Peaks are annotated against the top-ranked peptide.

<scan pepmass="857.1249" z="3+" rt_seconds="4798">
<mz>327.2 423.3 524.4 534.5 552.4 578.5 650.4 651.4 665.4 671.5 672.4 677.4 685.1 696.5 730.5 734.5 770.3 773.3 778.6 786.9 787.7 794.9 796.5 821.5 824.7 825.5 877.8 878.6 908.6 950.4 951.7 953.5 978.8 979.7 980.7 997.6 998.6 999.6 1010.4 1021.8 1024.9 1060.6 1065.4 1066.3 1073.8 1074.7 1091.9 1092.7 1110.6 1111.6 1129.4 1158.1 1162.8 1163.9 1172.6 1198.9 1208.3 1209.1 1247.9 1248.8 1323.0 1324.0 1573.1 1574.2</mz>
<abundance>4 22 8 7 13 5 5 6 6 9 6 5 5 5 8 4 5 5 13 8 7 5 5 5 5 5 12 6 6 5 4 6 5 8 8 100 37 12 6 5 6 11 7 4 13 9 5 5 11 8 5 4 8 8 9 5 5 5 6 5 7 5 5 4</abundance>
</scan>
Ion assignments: y4+ 423.3 | b5-H2O+ 534.5 | b5+ 552.4 | b6+ 665.4 | y6+ 671.5 | b13++ 730.5 | b7+ 778.6 | y14++ 796.5 | b8+ 877.8 | b8+ 13C 878.6 | b17++ 950.4 | b9+ 978.8 | y9-H2O+ 979.7 | y9+ 997.6 | y9+ 13C 998.6 | b10-H2O+ 1073.8 | b10-H2O+ 13C 1074.7 | b10+ 1091.9 | y10-H2O+ 1092.7 | y10+ 1110.6 | y10+ 13C 1111.6 | b21++ 1158.1 | b11+ 1162.8 | y21++ 1172.6 | y11+ 1247.9 | y11+ 13C 1248.8 | b12+ 1323.0 | b12+ 13C 1324.0 | b14+ 1573.1 | b14+ 13C 1574.2
Top candidate: LLSHTLLVTLAC(cam)HLPNDFTPAVH
Reliability: 99%
Modified residues: carbamidomethylation on C12 | Elemental formula: C117H185N31O32S | Precursor mass error: +0.2 ppm | Matched intensity: 64% | Bond coverage: 14 of 22 | Neutral mass: 2568.353 Da | Termini: one end was not made by the enzyme | Residues whose order the peaks leave open: S3-T5, P15-D17, F18-T19, P20-A21, V22-H23

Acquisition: The biological source of the sample is Ovis aries. Experimental condition: strain: Ile-de-France; material: granulosa cells from preovulatory follicles; fraction: gel band 4. Protease used: trypsin. Instrument: LTQ Orbitrap Velos. Fragment m/z values are accurate only to about 0.5.